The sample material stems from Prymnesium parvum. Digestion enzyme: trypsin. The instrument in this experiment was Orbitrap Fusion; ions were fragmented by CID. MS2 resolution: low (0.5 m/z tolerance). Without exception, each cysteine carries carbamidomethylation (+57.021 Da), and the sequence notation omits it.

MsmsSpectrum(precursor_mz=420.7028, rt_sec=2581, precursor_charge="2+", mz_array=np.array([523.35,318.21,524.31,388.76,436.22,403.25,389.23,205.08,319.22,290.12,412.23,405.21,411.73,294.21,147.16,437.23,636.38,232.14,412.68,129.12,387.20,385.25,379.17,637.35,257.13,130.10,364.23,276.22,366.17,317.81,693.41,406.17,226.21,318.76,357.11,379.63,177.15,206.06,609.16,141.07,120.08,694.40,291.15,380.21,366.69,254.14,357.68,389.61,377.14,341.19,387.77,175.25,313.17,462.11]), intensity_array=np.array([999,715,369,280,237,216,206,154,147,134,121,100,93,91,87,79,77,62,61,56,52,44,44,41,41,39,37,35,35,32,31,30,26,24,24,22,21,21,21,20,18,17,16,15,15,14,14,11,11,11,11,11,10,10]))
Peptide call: M[Oxidation]GISGFGR [secure, 99%]
Formula: C35H57N11O11S
Mass error: -5.9 ppm
Intensity explained: 64%
Bonds covered: 6 of 7
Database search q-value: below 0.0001
From protein: Glyceraldehyde-3-phosphate dehydrogenase (AB1Y20_022089, A0AB34JHZ5)
Protein positions: 4-11
Taxon: Prymnesium parvum
Neutral mass: 839.391 Da
Order not shown by the fragments: G7-R8
Explained peaks: 523.35 is y5, 318.21 is b3, 524.31 is y5 13C, 436.22 is y4, 205.08 is b2, 290.12 is a3, 405.21 is b4, 411.73 is precursor-H2O++, 437.23 is y4 13C, 636.38 is y6, 232.14 is y2, 387.20 is b4-H2O, 379.17 is y3, 637.35 is y6 13C, 693.41 is y7, 406.17 is b4 13C, 177.15 is a2, 609.16 is b6, 694.40 is y7 13C